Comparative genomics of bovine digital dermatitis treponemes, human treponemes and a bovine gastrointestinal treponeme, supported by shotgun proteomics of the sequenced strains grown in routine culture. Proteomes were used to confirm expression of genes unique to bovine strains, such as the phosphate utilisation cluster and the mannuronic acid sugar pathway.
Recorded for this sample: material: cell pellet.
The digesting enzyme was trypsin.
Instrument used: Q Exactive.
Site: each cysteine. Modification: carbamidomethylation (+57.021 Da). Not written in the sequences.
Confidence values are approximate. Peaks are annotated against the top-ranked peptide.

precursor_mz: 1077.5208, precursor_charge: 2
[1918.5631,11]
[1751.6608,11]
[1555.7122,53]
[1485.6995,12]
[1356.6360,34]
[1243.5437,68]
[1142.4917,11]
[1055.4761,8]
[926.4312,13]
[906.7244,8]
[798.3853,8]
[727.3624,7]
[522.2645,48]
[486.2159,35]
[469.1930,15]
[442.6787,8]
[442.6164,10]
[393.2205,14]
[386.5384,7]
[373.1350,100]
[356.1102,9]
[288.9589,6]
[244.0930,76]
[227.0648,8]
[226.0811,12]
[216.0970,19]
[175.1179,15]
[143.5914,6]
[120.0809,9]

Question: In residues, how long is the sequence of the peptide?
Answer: 19 residues long.

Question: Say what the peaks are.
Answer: F immonium = 120.0809; y1 = 175.1179; a2 = 216.0970; b2-H2O = 226.0811; b2-NH3 = 227.0648; b2 = 244.0930; b3-NH3 = 356.1102; b3 = 373.1350; y3 = 393.2205; b4-NH3 = 469.1930; b4 = 486.2159; y4 = 522.2645; b7 = 798.3853; y8 = 926.4312; y9 = 1055.4761; y10 = 1142.4917; y11 = 1243.5437; y12 = 1356.6360; y14 = 1555.7122

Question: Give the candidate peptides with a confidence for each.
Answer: {"NEELLAQITSEAAFDEAFR": "99%"}

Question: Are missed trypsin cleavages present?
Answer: None were missed.